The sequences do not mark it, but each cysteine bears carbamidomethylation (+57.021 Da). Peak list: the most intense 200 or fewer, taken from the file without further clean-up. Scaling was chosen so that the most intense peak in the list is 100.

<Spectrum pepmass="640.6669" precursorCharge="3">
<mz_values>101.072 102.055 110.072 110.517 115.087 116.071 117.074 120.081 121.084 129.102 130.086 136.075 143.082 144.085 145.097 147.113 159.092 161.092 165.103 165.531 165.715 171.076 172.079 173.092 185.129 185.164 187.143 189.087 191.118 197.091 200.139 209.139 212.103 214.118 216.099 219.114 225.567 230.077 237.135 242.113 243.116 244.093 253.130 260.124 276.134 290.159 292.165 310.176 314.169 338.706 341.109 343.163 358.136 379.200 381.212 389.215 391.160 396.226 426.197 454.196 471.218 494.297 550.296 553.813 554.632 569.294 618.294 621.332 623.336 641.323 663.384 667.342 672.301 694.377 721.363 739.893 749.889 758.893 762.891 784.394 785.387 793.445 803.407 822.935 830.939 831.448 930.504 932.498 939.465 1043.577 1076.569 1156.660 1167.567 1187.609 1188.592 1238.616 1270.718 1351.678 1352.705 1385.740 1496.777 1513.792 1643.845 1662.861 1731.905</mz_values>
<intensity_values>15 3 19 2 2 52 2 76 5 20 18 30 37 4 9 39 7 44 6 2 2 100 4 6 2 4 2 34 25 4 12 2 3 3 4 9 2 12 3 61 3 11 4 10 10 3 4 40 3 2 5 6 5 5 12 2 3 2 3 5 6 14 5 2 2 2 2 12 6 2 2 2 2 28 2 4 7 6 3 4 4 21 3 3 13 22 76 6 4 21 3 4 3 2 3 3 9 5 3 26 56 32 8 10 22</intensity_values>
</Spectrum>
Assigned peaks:
* 147.11 = y1+ +K
* 310.18 = y2+ +Y
* 381.21 = y3+ +A
* 494.30 = y4+ +L
* 623.34 = y5+ +E
* 694.38 = y6+ +A
* 793.45 = y7+ +V
* 930.50 = y8+ +H
* 1270.72 = y11+ +NLI
* 1385.74 = y12+ +D
* 1513.79 = y13+ +Q
* 830.94 = y14++ +F
* 1731.91 = y15+ +A
* 189.09 = b2+ +ST
* 260.12 = b3+ +A
* 129.10 = y1-H2O+
* 130.09 = y1-NH3+
* 292.17 = y2-H2O+
* 1496.78 = y13-NH3+
* 1643.85 = y14-NH3+
* 171.08 = b2-H2O+
* 242.11 = b3-H2O+
* 161.09 = a2+
* 145.10 = int(TA-CO)
* 173.09 = int(TA)
* 185.13 = int(LA)
* 191.12 = int(AF-CO)
* 209.14 = int(HV-CO)
* 216.10 = int(QD-CO)
* 219.11 = int(AF)
* 230.08 = int(DN)
* 237.14 = int(HV)
* 244.09 = int(QD)
* 276.13 = int(FQ)
* 314.17 = int(AEL)
* 343.16 = int(DNL)
* 358.14 = int(QDN)
* 391.16 = int(FQD)
* 471.22 = int(QDNL)
* 101.07 = imm Q
* 102.06 = imm E
* 110.07 = imm H
* 120.08 = imm F
* 136.08 = imm Y
* 121.08 = imm F 13C
* 172.08 = b2-H2O+ 13C
* 243.12 = b3-H2O+ 13C
* 831.45 = y14++ 13C
Interpretation: STAFQDNLIHVAELAYK
Posterior probability: 0.99
Could also be: -
Modified residues: none | Precursor error: -0.0 ppm | Neutral mass: 1918.979 Da

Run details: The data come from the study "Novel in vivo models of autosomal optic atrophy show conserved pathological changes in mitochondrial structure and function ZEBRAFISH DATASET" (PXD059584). The biological material was derived from Danio rerio. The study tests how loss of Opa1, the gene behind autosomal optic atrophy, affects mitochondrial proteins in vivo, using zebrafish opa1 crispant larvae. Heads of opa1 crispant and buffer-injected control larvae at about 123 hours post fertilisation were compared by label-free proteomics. Recorded for this sample: material: larval heads. The digestion used trypsin. The measurements were made on Q Exactive. Processing: isotope clusters collapsed and converted to charge 1; other peaks left as measured.